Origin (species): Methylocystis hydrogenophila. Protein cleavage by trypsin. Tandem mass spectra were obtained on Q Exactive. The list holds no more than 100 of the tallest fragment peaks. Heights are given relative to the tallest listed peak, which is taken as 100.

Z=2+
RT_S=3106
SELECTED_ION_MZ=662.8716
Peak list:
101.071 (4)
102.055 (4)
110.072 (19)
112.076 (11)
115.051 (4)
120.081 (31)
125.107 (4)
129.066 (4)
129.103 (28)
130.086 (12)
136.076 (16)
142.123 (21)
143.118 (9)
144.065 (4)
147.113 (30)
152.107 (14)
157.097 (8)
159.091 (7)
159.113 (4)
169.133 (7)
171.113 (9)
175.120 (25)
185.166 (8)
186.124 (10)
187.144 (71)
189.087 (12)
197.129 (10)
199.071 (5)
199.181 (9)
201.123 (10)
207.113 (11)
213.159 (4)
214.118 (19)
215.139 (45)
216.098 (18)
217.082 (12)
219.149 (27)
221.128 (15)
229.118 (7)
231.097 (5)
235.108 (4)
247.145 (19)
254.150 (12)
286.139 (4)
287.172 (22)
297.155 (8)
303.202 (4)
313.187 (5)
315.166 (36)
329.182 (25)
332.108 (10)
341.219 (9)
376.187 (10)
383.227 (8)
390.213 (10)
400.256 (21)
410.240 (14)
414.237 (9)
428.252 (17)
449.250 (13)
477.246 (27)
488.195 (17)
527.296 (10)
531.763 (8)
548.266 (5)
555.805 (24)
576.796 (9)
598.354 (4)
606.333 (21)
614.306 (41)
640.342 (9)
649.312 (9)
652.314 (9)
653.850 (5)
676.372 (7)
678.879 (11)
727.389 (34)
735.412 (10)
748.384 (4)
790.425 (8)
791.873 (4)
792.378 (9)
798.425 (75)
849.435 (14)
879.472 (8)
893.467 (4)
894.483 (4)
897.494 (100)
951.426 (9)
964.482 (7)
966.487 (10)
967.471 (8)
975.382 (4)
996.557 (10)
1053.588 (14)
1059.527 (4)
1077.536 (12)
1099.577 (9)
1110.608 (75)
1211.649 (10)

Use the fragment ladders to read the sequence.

Precursor at m/z 662.8716 and 2+, hence neutral mass 1323.729 Da.

y series from the C-terminal end, starting value H2O + H+ (19.018):
y1 147.113: +128.095 = K
y3 390.213: +243.100 = a mass that would fit D + Q, or E + N, or G + W
y4 477.246: +87.033 = S
y5 614.306: +137.060 = H
y6 727.389: +113.083 = L/I
y7 798.425: +71.036 = A
y8 897.494: +99.069 = V
y9 996.557: +99.063 = V
y10 1053.588: +57.031 = G
y11 1110.608: +57.020 = G
y12 1211.649: +101.041 = T
Final y -> MH+: 113.09 = L/I

Series: b; read from: N-terminus; start: a proton (1.007):
b2 215.139: +214.132 = a mass that would fit L/I + T
b 329.182: +114.043 = tentatively N, or G + G
b 428.252: +99.070 = V
b 598.354: +170.102 = a mass that would fit A + V, or G + L/I

Partial sequence: LTGGVVALHS<243.100>K. I and L are not distinguished.

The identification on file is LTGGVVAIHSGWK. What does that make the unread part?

- GW: calculated 243.101, observed 243.100
Whole peptide: calculated 1323.730 Da, measured 1323.729.

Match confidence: very high
Annotated peaks: 897.494 y8+, 1110.608 y11+, 798.425 y7+, 187.144 a2+, 215.139 b2+, 614.306 y5+, 315.166 internal-TGGV, 727.389 y6+, 147.113 y1+, 129.103 y1-H2O+, 477.246 y4+, 329.182 b4+, 555.805 y11++, 606.333 y12++, 400.256 a5+, 110.072 imm(H), 214.118 internal-GGV, 216.098 internal-TGG, 428.252 b5+, 1053.588 y10+, 410.240 b5-H2O+, 449.250 y8++, 254.150 b3-H2O+, 130.086 y1-NH3+, 996.557 y9+, 1211.649 y12+, 197.129 b2-H2O+, 390.213 y3+, 527.296 y10++, 143.118 internal-VA-CO, 171.113 internal-VA, 157.097 internal-GV, 879.472 y8-H2O+, 159.091 imm(W), 313.187 internal-GGVV, 598.354 b7+, 115.051 internal-GG